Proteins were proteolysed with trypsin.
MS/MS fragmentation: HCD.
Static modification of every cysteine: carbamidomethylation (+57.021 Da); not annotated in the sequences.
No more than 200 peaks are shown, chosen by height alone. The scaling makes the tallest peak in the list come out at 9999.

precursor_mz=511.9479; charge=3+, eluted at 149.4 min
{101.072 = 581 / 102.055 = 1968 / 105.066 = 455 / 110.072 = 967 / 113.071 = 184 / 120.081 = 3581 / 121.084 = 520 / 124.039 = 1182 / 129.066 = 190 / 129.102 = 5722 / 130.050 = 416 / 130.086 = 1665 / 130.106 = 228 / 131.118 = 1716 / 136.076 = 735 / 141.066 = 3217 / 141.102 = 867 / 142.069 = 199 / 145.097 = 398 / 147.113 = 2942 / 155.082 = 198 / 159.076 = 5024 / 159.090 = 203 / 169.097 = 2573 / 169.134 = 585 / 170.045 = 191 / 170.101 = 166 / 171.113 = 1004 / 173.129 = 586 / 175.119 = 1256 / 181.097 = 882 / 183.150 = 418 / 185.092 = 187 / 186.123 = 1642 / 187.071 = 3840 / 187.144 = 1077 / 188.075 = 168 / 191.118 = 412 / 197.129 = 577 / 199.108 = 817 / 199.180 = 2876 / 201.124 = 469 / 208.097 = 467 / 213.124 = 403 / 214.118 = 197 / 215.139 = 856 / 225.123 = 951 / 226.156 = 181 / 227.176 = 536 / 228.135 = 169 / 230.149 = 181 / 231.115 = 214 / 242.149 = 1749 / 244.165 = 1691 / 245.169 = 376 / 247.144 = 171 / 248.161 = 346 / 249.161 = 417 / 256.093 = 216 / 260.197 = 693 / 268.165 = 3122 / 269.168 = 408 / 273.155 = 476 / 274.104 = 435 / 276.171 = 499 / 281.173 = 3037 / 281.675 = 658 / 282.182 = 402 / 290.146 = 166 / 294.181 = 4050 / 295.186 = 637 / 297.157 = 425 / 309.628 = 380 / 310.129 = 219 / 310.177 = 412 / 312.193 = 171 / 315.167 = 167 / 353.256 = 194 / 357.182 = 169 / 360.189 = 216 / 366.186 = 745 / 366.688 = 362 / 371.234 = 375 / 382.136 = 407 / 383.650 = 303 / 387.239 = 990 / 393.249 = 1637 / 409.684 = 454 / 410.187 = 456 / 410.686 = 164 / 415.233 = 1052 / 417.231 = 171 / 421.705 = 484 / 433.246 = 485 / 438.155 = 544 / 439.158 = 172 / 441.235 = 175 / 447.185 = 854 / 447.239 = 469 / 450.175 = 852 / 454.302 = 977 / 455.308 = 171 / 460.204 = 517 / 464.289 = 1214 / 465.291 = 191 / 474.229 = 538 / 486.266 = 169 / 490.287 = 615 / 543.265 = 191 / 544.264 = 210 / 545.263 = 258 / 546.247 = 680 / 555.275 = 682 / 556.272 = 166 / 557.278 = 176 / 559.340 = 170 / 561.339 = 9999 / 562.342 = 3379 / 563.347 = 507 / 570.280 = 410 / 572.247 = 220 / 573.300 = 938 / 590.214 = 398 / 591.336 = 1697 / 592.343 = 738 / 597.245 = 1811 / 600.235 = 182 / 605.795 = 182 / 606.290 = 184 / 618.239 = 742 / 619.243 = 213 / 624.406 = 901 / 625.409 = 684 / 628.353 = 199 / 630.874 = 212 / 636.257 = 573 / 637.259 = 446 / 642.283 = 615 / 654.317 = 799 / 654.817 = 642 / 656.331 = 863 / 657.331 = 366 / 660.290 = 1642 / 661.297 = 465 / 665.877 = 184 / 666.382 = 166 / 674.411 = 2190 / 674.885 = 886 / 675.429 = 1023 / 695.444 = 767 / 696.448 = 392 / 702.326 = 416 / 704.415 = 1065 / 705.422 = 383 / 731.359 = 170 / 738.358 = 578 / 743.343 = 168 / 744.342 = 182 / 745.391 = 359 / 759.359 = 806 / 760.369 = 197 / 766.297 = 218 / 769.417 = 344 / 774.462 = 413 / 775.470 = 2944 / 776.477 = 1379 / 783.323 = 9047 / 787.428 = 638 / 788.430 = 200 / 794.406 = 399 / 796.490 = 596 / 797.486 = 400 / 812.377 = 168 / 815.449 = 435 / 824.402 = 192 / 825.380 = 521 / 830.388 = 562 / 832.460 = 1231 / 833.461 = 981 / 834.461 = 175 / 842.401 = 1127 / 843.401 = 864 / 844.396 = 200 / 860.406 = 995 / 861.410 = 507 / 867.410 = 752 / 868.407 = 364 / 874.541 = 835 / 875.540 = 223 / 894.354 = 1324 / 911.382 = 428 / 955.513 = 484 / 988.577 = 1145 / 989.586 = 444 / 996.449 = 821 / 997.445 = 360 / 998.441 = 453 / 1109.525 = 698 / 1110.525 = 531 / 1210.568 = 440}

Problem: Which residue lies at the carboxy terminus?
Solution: K = lysine.

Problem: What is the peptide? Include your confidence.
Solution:
- GESSGKNVTLPAVFK (0.99)

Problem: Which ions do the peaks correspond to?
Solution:
- y1 +K, 147.113
- y2 +F, 294.181
- y3 +V, 393.249
- y3(2+), 197.129
- y4 +A, 464.289
- y5 +P, 561.339
- y5(2+), 281.173
- y6 +L, 674.411
- y7 +T, 775.470
- y8 +V, 874.541
- y9 +N, 988.577
- y12(2+) +SGK, 630.874
- b2 +GE, 187.071
- b3 +S, 274.104
- b6 +SGK, 546.247
- b7 +N, 660.290
- b8 +V, 759.359
- b9 +T, 860.406
- y1-H2O, 129.102
- y1-NH3, 130.086
- y2-H2O, 276.171
- y13-NH3(2+), 665.877
- b3-H2O, 256.093
- b7-H2O, 642.283
- b9-H2O, 842.401
- b9-H2O(2+), 421.705
- a2, 159.076
- int PAV, 268.165
- int SGK, 273.155
- int LPA, 282.182
- int NVT-H2O, 297.157
- int TLP, 312.193
- int NVT, 315.167
- int SSGK, 360.189
- int PAVF, 415.233
- immonium E, 102.055
- immonium F, 120.081
- immonium F M+1, 121.084
- y1-H2O M+1, 130.106
- b2 M+1, 188.075
- int PAV M+1, 269.168
- y5(2+) M+1, 281.675
- y2 M+1, 295.186
- y4 M+1, 465.291
- y5 M+1, 562.342
- y5 M+2, 563.347
- b7 M+1, 661.297
- y13-NH3(2+) M+1, 666.382
- b8 M+1, 760.369
- y7 M+1, 776.477
- b9-H2O M+1, 843.401
- b9 M+1, 861.410
- y8 M+1, 875.540
- y9 M+1, 989.586